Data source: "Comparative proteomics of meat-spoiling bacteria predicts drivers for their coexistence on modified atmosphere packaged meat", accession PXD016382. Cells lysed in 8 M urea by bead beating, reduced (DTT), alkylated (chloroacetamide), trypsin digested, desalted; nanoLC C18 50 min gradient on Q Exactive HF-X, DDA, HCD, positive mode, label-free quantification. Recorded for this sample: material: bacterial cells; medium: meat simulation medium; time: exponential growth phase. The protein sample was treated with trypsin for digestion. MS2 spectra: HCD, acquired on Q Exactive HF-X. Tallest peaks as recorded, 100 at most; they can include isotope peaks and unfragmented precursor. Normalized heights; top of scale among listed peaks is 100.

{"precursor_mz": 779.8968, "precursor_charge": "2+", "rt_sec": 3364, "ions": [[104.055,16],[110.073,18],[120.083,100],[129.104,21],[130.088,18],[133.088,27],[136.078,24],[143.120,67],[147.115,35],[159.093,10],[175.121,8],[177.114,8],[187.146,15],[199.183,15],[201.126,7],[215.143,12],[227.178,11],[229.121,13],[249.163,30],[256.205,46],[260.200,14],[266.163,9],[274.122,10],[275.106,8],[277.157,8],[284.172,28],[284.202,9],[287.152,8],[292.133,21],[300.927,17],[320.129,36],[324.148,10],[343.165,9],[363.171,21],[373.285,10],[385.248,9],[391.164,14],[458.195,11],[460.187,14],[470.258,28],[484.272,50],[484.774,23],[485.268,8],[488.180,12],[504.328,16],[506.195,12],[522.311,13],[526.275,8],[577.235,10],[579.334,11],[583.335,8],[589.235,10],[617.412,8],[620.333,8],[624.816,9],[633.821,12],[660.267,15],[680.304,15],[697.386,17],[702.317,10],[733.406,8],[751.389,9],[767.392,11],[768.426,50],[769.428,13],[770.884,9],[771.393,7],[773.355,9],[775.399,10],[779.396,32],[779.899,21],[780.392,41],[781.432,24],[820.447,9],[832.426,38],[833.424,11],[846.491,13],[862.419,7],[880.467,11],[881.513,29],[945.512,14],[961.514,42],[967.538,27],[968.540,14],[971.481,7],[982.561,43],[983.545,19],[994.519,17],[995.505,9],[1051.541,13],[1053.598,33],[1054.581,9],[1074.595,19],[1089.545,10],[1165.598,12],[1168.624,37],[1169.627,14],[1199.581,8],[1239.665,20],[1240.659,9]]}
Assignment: N[Deamidated]GFADATIANIWHK, probability 99%
PTMs: deamidation on N1
Calculated monoisotopic mass: 1557.7576 Da
Mass error: +13.8 ppm
Cleavages seen: 11 of 13
Measured neutral mass: 1557.779 Da
Identified fragments: 120.08 immonium F | 768.43 y6 | 982.56 y8 | 1168.62 y10 | 320.13 b3 | 147.12 y1 | 1053.60 y9 | 881.51 y7 | 284.17 y2 | 470.26 y3 | 363.17 a4 | 779.90 precursor++ | 129.10 y1-H2O | 292.13 a3 | 1239.67 y11 | 130.09 y1-NH3 | 110.07 immonium H | 697.39 y5 | 660.27 b7-H2O | 391.16 b4 | 1169.63 y10 iso1 | 769.43 y6 iso1 | 488.18 b5-H2O | 506.20 b5 | 577.24 b6 | 1089.55 b11 | 159.09 immonium W | 770.88 precursor-H2O++ | 1240.66 y11 iso1 | 751.39 y6-NH3 | 266.16 y2-H2O | 773.36 b8-H2O | 583.34 y4 | 620.33 y11++ | 771.39 precursor-H2O++ iso1